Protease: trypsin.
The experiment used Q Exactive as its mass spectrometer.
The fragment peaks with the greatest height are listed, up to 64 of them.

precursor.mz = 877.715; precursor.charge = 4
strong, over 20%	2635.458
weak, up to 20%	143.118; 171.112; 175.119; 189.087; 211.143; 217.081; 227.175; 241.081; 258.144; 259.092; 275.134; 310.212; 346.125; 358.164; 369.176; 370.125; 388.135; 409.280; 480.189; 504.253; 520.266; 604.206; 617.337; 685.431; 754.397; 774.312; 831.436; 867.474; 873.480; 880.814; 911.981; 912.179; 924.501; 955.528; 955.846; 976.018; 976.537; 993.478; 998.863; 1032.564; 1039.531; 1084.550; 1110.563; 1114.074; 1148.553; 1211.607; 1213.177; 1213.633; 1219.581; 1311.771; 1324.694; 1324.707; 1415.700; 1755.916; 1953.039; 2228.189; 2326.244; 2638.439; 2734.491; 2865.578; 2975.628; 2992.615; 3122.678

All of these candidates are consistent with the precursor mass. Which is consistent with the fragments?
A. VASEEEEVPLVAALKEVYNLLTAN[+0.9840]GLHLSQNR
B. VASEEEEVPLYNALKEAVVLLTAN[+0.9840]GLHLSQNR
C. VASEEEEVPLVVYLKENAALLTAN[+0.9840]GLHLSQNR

C. The b and y ions that match come to 20 for A, 19 for B and 23 for C.

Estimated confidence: confident, 99%
Assigned peaks:
a2	143.118
b2	171.112
y1	175.119
internal-SE-CO	189.087
internal-PL	211.143
internal-SE	217.081
internal-LL	227.175
internal-EE-H2O	241.081
b3	258.144
internal-EE	259.092
internal-VPL	310.212
internal-SEE	346.125
b4-H2O	369.176
internal-EEE-H2O	370.125
internal-EEE	388.135
internal-VPLV	409.280
y4	504.253
y9++	520.266
y5	617.337
internal-PLVVYL	685.431
y6	754.397
b7	774.312
y7	867.474
y17++	911.981
y25+++	912.179
y8	924.501
y18++	976.018
y19++	1032.564
y9	1039.531
y10	1110.563
y11	1211.607
y22++	1213.177
y12	1324.694
y21	2326.244
y24	2635.458
y25	2734.491
y27	2992.615